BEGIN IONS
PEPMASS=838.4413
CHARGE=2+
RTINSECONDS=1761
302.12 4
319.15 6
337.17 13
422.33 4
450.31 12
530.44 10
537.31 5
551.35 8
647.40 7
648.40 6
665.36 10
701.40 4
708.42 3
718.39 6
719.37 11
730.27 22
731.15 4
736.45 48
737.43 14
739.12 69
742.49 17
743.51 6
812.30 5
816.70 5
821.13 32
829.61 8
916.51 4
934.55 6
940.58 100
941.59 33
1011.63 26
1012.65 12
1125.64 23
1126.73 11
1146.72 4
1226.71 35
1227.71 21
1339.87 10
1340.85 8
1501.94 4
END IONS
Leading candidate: AQHLTNAPTPDELLR - 99%
Monoisotopic mass: 1674.8689 Da; Share of listed intensity explained: 86%; Bond coverage: 9 of 14; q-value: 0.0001; Precursor neutral mass: 1674.868 Da; Stretches of unproven order: A1-Q2, P8-T9, P10-D11, E12-L14
Labelled peaks: 319.15: b3-H2O; 337.17: b3; 450.31: b4; 530.44: y4; 551.35: b5; 647.40: b6-H2O; 665.36: b6; 708.42: a7; 718.39: b7-H2O; 719.37: b7-NH3; 736.45: b7; 737.43: b7 isotope; 739.12: y13++; 742.49: y6; 743.51: y6 isotope; 829.61: parent-H2O++; 916.51: b9-H2O; 934.55: b9; 940.58: y8; 941.59: y8 isotope; 1011.63: y9; 1012.65: y9 isotope; 1125.64: y10; 1126.73: y10 isotope; 1146.72: b11; 1226.71: y11; 1227.71: y11 isotope; 1339.87: y12; 1340.85: y12 isotope; 1501.94: b14

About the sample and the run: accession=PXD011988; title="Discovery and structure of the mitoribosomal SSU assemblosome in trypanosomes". The material is from Trypanosoma brucei brucei TREU927. The sample: strain: TREU927; material: affinity-purified mitoribosomal small subunit assembly intermediate. Digestion of the proteins employed trypsin. The instrument in this experiment was LTQ Orbitrap Elite. Low-resolution MS/MS; allow 0.5 m/z on fragment masses.